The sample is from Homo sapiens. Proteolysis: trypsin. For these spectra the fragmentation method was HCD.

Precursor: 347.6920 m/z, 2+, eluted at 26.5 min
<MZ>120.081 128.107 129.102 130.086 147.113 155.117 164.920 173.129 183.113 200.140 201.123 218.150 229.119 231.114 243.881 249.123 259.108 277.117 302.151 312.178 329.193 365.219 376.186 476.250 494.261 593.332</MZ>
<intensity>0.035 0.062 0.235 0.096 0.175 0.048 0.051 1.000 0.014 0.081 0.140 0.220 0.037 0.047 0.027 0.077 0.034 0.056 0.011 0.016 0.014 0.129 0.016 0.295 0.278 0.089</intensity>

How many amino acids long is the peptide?
6 residues long.

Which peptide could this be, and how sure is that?
TVEFAK (99%)

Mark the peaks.
120.081 is F immonium, 129.102 is y1-H2O, 130.086 is y1-NH3, 147.113 is y1, 173.129 is a2, 183.113 is b2-H2O, 200.140 is y2-H2O, 201.123 is b2, 218.150 is y2, 229.119 is int. VE, 249.123 is int. EF-CO, 259.108 is int. EF-H2O, 277.117 is int. EF, 365.219 is y3, 376.186 is int. VEF, 476.250 is y4-H2O, 494.261 is y4, 593.332 is y5

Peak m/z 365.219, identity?
The peak at m/z 365.219 comes from y3, that is, the last 3 residues (FAK), charge 1+.

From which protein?
Retinoic acid receptor alpha (RARA, P10276), residues 239 to 244.

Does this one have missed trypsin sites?
None present.

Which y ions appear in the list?
y1, y2, y3, y4 and y5.